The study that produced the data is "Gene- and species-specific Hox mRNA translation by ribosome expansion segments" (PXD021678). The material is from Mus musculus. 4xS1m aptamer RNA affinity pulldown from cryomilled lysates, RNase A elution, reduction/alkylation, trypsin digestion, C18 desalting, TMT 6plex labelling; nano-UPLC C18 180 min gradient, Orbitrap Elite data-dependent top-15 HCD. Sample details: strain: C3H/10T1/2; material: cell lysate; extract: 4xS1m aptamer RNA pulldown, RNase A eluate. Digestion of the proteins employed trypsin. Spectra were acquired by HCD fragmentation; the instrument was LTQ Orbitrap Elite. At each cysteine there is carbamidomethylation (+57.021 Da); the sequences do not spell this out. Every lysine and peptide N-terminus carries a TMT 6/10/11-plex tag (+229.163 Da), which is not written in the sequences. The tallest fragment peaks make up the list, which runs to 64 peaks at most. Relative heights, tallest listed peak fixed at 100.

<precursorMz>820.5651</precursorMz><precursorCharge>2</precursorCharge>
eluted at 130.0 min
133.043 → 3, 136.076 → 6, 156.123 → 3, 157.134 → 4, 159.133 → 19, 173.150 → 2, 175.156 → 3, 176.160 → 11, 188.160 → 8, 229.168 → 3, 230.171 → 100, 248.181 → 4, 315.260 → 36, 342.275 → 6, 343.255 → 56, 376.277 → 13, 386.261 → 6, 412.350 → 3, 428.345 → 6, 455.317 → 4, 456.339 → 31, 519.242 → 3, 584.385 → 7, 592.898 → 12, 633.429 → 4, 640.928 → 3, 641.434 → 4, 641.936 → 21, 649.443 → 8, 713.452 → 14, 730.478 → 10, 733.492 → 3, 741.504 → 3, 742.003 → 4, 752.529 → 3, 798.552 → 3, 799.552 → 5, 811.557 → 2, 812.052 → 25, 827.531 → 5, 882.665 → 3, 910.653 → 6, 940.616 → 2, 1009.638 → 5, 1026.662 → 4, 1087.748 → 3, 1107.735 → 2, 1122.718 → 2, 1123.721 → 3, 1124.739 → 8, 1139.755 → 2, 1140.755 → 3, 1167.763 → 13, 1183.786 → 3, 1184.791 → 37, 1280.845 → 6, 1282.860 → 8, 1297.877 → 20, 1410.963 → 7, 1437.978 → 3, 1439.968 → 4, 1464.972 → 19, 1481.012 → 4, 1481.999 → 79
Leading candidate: ILPKPTRK
Match probability: 0.99
Competing matches: n/a
Formula: C68[13C]12H141N16[15N]3O16
Mass error: +2.4 ppm
Source protein: Small ribosomal subunit protein eS7 (Rps7, P62082)
Position in protein: 100-107
Observed mass: 1639.116 Da
Fragment ions: 230.171 = intact tag, 315.260 = a1, 343.255 = b1, 376.277 = y1, 428.345 = a2, 455.317 = int. PK, 456.339 = b2, 584.385 = y6-NH3++, 592.898 = y6++, 633.429 = y3, 640.928 = y7-NH3++, 641.434 = y7-NH3++ iso1, 649.443 = y7++, 713.452 = y4-NH3, 730.478 = y4, 811.557 = prec-H2O++, 812.052 = prec-NH3++, 910.653 = b4, 1087.748 = y5, 1167.763 = y6-NH3, 1184.791 = y6, 1280.845 = y7-NH3, 1297.877 = y7